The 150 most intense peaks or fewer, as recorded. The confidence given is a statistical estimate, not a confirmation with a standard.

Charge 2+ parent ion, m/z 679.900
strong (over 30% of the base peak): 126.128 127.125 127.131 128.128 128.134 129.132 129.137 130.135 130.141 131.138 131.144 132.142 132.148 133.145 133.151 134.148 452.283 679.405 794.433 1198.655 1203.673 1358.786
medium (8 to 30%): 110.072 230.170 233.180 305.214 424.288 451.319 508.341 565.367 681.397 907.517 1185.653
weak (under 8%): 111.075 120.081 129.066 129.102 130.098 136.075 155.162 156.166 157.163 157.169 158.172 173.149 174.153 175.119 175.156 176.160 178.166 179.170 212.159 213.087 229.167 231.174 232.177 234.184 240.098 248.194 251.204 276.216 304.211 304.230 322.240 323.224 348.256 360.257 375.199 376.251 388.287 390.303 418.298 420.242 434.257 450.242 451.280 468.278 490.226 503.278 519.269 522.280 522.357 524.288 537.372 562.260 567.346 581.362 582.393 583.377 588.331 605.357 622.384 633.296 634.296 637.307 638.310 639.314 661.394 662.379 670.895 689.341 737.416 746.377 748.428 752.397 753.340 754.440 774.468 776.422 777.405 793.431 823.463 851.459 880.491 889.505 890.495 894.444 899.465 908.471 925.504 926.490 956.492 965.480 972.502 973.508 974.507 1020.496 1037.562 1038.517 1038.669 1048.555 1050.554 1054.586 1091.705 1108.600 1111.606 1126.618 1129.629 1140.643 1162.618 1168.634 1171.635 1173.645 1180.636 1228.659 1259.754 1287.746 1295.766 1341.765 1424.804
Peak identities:
y1 +K(+304.21): 451.319
y2 +G: 508.341
y3 +N: 622.384
y5 +N(+0.98)G: 794.433
y6 +I: 907.517
b1 +(+304.21)-F: 452.283
b2 +I: 565.367
b4 +N(+0.98)G: 737.416
b5 +N: 851.459
y3-NH3: 605.357
y4-H2O: 661.394
y5-NH3: 777.405
b3-H2O: 662.379
a1: 424.288
a2: 537.372
a5: 823.463
parent-H2O²⁺: 670.895
parent: 1358.786
Imm-F: 120.081
whole tag: 305.214
reporter: 126.128
reporter: 127.125
reporter: 127.131
reporter: 128.128
reporter: 128.134
reporter: 129.132
reporter: 129.137
reporter: 130.135
reporter: 130.141
reporter: 131.138
reporter: 131.144
reporter: 132.142
reporter: 132.148
reporter: 133.145
reporter: 133.151
reporter: 134.148
Rank 1: (+304.21)-FIN(+0.98)GNGK(+304.21)
P(correct): 80%
Close rivals: something else (confidence 20%)
Neutral mass: 1357.785 Da

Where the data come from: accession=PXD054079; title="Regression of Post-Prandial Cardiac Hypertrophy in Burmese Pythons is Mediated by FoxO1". Material from Python bivittatus was analysed. Conditions of this sample: material: heart ventricle tissue; mixed: pooled feeding timepoints (TMT multiplex). Enzyme: trypsin. The data come from Q Exactive HF-X. Multiply charged fragments may be listed at their singly charged m/z, since the data were charge-deconvoluted.